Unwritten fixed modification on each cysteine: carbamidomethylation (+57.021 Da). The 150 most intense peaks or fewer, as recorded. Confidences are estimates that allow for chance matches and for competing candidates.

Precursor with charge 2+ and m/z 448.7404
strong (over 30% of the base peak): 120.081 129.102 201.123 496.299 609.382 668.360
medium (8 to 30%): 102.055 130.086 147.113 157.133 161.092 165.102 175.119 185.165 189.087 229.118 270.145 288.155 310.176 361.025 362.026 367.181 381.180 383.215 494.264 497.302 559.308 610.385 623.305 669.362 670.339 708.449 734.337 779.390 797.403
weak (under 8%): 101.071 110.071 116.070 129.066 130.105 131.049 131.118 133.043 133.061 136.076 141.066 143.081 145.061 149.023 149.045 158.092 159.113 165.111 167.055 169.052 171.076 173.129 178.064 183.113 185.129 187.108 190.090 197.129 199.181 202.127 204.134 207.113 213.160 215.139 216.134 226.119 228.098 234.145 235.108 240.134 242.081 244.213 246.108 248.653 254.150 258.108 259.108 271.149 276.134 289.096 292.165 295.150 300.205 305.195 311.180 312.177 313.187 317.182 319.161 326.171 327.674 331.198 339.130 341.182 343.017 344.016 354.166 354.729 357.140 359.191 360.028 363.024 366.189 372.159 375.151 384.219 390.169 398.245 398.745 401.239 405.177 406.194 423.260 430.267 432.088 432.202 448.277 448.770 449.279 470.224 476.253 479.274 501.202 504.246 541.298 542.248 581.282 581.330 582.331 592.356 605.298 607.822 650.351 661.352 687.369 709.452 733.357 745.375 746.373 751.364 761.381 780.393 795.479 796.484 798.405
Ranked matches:
- VESGTIYK (high, 99%)
PTMs: none
Formula: C40H65N9O14
Monoisotopic mass: 895.4651 Da
Cleavages seen: 6 of 7
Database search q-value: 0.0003
Source protein: Guanine nucleotide regulatory protein, putative (EHI_004230, C4LYP7)
Species: Entamoeba histolytica
Measured neutral mass: 895.466 Da
Peak annotations:
mz,ion
102.055,imm E
129.102,y1-18
130.086,y1-17
130.105,y1-18 M+1
136.076,imm Y
147.113,y1
201.123,a2
202.127,a2 M+1
228.098,internal SGT-18
229.118,b2
246.108,internal SGT
288.155,a3
292.165,y2-18
310.176,y2
311.180,y2 M+1
326.171,y6-17^2+
359.191,internal SGTI
375.151,internal ESGT
423.260,y3
581.330,y5
582.331,y5 M+1
650.351,y6-18
668.360,y6
669.362,y6 M+1
779.390,y7-18
780.393,y7-18 M+1
797.403,y7
798.405,y7 M+1
Further peaks fit a co-eluting peptide: FQEIM[Oxidation]SK [z=2] - y2 234.145, b2 276.134, y3 381.180, b3 405.177, y4 494.264, y5 623.305, y6 751.364

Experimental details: The sample comes from Entamoeba histolytica HM-1:IMSS. Sample conditions: strain: HM-1:IMSS; material: trophozoites; genotype: HA-EhRacM overexpression; treatment: DSP crosslinking; medium: BIS medium; extract: anti-HA co-immunoprecipitation eluate. Protease used: trypsin. Spectra from Orbitrap Fusion Lumos.